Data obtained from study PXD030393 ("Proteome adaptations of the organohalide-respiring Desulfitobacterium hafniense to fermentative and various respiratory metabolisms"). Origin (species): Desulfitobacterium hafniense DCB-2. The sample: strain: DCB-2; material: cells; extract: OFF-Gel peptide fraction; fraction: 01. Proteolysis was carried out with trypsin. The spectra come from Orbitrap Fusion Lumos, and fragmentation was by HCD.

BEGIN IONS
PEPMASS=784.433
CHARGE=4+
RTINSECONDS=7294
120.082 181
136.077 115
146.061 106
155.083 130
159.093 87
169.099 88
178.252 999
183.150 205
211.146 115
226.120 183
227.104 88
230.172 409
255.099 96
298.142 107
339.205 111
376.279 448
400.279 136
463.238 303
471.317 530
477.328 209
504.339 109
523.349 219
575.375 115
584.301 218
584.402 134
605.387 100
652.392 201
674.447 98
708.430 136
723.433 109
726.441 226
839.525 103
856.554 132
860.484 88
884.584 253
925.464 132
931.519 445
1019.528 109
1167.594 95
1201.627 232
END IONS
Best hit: (tmt)-QILM(ox)EAPLQEAFVQAPAESLAEFK(tmt)
Est. probability: 0.90
Other contenders: none
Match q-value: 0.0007
Organism: Desulfitobacterium hafniense
Observed mass: 3133.703 Da
Order not fixed by the main ion series: Q1-I2, M4-E5, P7-L20
Annotated peaks:
* 471.317 = b2
* 376.279 = y1
* 931.519 = b6
* 230.172 = cleaved tag
* 523.349 = y2
* 652.392 = y3
* 120.082 = F immonium
* 584.402 = b3
* 339.205 = internal-PLQ
* 723.433 = y4
* 298.142 = internal-EAP
* 860.484 = b5